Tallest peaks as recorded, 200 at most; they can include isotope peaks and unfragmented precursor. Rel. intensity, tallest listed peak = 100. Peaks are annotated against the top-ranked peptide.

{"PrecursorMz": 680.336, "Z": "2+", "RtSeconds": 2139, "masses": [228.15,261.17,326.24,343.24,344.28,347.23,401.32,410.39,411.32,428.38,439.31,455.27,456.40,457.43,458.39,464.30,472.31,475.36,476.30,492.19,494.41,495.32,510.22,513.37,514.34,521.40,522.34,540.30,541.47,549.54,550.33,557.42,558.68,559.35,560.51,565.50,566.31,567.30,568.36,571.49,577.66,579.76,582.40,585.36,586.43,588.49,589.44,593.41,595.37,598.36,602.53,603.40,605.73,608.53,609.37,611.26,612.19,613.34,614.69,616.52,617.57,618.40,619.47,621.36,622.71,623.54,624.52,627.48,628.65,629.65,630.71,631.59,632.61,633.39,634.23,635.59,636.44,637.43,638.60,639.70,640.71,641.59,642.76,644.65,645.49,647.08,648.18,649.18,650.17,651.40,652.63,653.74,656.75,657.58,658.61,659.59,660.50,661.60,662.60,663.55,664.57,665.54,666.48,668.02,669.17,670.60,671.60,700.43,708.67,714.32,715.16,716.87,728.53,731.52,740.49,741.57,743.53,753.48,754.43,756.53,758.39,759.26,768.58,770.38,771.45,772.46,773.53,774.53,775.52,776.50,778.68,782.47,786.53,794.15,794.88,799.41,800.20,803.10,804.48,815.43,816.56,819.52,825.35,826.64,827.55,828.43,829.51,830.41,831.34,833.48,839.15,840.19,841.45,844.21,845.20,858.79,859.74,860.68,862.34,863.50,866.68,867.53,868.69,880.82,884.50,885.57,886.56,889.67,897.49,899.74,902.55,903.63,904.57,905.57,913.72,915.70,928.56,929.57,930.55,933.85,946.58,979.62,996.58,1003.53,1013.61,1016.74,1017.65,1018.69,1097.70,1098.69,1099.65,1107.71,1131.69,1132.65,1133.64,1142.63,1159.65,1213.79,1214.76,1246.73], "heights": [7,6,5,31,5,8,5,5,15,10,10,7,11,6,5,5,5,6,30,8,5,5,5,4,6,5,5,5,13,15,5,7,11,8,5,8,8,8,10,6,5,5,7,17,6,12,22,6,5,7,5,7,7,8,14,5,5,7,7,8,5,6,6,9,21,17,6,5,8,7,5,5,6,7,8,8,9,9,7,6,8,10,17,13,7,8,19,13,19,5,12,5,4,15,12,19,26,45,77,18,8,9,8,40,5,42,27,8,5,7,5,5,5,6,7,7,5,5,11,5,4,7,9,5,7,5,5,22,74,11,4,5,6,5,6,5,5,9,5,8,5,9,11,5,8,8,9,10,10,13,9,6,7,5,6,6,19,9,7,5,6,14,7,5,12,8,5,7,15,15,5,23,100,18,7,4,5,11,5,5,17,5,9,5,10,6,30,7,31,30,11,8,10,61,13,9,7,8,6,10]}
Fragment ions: y3 +Q[Deamidated]AK at 347.23; y4 +Q[Deamidated] at 476.30; y5 +L at 589.44; y6 +A at 660.50; y7 +D at 775.52; y8 +E at 904.57; y9 +L at 1017.65; y10 +D at 1132.65; y11 +N at 1246.73; b2 +LN at 228.15; b3 +D at 343.24; b4 +L at 456.40; b5 +E at 585.36; b6 +D at 700.43; b7 +A at 771.45; b8 +L at 884.50; b9 +Q[Deamidated] at 1013.61; b10 +Q[Deamidated] at 1142.63; b3-NH3 at 326.24; b4-NH3 at 439.31; b5-NH3 at 568.36; b7-H2O at 753.48; b7-NH3 at 754.43; b8-NH3 at 867.53; b9-NH3 at 996.58; a4 at 428.38; a5 at 557.42; b5 isotope at 586.43; y7 isotope at 776.50; b8-NH3 isotope at 868.69; b8 isotope at 885.57; y8 isotope at 905.57; y9 isotope at 1018.69; y10 isotope at 1133.64
Sequence: LNDLEDALQ[Deamidated]Q[Deamidated]AK, 0.99
Modifications: deamidation on Q9 and deamidation on Q10 | Theoretical neutral mass: 1358.6565 Da | Share of listed intensity explained: 29% | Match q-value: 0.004 | Protein match: Keratin, type II cytoskeletal 1 (KRT1, P04264) | Species: Homo sapiens | Neutral mass: 1358.657 Da

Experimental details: Sample species: Homo sapiens. The study maps proteins bound to the long non-coding RNA TUG1 in HEK293T cells by CRISPR-guided proximity biotinylation (CARPID) followed by quantitative mass spectrometry, under normal conditions and after camptothecin treatment. MALAT1-targeted CARPID serves as a specificity comparison. Sample conditions: strain: HEK293T; material: cells; treatment: bait: MALAT1-targeting guide RNA; method: CARPID proximity labelling, LC-MS/MS. Peptides were produced with trypsin as the protease. Expect fragment mass errors of up to 0.5 m/z.